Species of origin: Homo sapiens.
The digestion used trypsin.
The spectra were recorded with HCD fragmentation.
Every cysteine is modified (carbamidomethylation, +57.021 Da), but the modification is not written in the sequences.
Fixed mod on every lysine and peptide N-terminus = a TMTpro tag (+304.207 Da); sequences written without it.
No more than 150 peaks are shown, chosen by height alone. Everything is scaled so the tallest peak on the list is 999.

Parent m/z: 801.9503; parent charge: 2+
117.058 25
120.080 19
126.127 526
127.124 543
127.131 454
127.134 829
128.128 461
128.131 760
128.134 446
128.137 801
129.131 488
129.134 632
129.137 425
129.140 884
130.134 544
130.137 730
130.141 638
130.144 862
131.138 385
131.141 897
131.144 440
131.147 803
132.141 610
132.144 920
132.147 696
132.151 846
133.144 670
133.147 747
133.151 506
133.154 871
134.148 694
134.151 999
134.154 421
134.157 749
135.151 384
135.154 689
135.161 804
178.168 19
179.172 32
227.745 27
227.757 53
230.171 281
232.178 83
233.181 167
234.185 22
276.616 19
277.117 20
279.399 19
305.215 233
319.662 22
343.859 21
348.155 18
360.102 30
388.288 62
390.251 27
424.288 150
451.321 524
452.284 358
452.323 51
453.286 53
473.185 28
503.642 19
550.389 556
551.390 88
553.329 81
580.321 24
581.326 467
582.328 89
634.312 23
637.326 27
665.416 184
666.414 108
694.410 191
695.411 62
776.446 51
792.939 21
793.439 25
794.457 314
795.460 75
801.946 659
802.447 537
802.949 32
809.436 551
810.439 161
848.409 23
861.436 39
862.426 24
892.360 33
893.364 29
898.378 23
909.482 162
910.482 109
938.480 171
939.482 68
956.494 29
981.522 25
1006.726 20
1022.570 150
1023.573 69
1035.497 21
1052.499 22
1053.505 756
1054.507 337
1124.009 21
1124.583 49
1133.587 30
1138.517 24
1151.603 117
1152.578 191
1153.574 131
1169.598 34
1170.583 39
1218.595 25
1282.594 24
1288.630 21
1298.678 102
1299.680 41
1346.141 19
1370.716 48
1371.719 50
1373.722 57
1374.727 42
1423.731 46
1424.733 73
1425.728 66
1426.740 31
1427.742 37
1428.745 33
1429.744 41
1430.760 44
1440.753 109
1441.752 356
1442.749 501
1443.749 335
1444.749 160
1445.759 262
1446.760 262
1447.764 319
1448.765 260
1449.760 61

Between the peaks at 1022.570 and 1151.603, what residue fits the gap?
Here the gap is 129.033, a match for glutamate (E) with its residue mass of 129.043.

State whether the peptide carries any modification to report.
Nope.

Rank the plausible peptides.
1) FELDEDVK [almost certain, 99%]

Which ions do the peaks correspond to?
imm. F (120.080) | reporter (126.127) | reporter (127.124) | reporter (127.131) | reporter (127.134) | reporter (128.128) | reporter (128.131) | reporter (128.134) | reporter (128.137) | reporter (129.131) | reporter (129.134) | reporter (129.137) | reporter (129.140) | reporter (130.134) | reporter (130.137) | reporter (130.141) | reporter (130.144) | reporter (131.138) | reporter (131.141) | reporter (131.144) | reporter (131.147) | reporter (132.141) | reporter (132.144) | reporter (132.147) | reporter (132.151) | reporter (133.144) | reporter (133.147) | reporter (133.151) | reporter (133.154) | reporter (134.148) | reporter (134.151) | reporter (134.154) | reporter (134.157) | reporter (135.151) | reporter (135.154) | reporter (135.161) | whole tag (305.215) | internal-DED (360.102) | a1 (424.288) | y1 (451.321) | b1 (452.284) | y1 iso1 (452.323) | b1 iso1 (453.286) | internal-LDED (473.185) | y2 (550.389) | y2 iso1 (551.390) | a2 (553.329) | b2 (581.326) | b2 iso1 (582.328) | y3 (665.416) | y3 iso1 (666.414) | b3 (694.410) | b3 iso1 (695.411) | y4-H2O (776.446) | precursor-H2O++ (792.939) | precursor-NH3++ (793.439) | y4 (794.457) | y4 iso1 (795.460) | precursor++ (801.946) | precursor++ iso1 (802.447) | precursor++ iso2 (802.949) | b4 (809.436) | b4 iso1 (810.439) | y5 (909.482) | a5 (910.482) | b5 (938.480) | b5 iso1 (939.482) | y6 (1022.570) | y6 iso1 (1023.573) | b6-H2O (1035.497) | b6 (1053.505) | b6 iso1 (1054.507) | a7 (1124.583) | y7 (1151.603) | b7 (1152.578) | b7 iso1 (1153.574)

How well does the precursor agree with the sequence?
Using the theoretical m/z of 801.9472, one obtains an error of +3.9 ppm.

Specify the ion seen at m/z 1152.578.
Identity of m/z 1152.578: b7 - the first 7 residues (FELDEDV), charge 1+.

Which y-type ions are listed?
y1, y2, y3, y4, y5, y6 and y7.